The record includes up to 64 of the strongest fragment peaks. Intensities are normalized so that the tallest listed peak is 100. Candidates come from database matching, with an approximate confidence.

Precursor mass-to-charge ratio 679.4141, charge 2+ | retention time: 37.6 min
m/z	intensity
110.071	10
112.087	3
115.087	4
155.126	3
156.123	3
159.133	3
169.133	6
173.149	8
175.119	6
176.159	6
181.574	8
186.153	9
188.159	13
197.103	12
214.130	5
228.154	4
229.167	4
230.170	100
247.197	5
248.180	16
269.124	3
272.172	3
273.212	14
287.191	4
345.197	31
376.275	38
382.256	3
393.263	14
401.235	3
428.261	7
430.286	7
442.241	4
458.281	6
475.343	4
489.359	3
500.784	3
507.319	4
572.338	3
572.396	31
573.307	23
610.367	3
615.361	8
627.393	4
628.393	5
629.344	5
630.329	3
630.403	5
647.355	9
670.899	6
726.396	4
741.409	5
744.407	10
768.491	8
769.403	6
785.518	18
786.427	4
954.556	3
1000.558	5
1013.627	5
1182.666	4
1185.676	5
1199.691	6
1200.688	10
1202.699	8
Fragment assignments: 376.28: y1; 475.34: y2; 572.40: y3; 785.52: y5; 393.26: y5++; 1013.63: y7; 507.32: y7++; 345.20: b1; 458.28: b2; 573.31: b3; 630.33: b4; 786.43: b5; 442.24: b6++; 768.49: y5-NH3; 769.40: b5-NH3; 430.29: a2; 670.90: parent-NH3++; 112.09: imm(R-NH3); 230.17: cleaved tag
Interpretation: (tmt)-DIDGRPVK(tmt)
How sure: secure
Formula: C54[13C]8H106N14[15N]2O17 | Monoisotopic mass: 1356.8131 Da | Mass error: +0.4 ppm | Matched intensity: 54% | Bond coverage: 7 of 7 | Protein: Dehydrogenase/reductase SDR family member 1 (Dhrs1, Q99L04) | Protein positions: 266-273 | Measured neutral mass: 1356.814 Da

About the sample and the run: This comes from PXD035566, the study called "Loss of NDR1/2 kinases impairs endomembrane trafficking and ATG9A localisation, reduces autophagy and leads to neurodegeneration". The specimen is from Mus musculus. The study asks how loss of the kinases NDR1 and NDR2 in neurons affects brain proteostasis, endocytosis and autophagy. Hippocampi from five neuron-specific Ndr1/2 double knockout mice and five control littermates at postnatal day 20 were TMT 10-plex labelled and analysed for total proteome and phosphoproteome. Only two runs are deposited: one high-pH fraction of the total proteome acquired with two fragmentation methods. Conditions of this sample: strain: C57BL/6J background; material: hippocampus; time: postnatal day 20; extract: total proteome (phospho-enrichment flow-through), high-pH reversed-phase fraction; tmt mix: 5 control and 5 Ndr1/2 double knockout hippocampi; fraction: high-pH fraction 4. Proteolytic enzyme: trypsin. Mass spectrometer Orbitrap Eclipse, fragmentation HCD.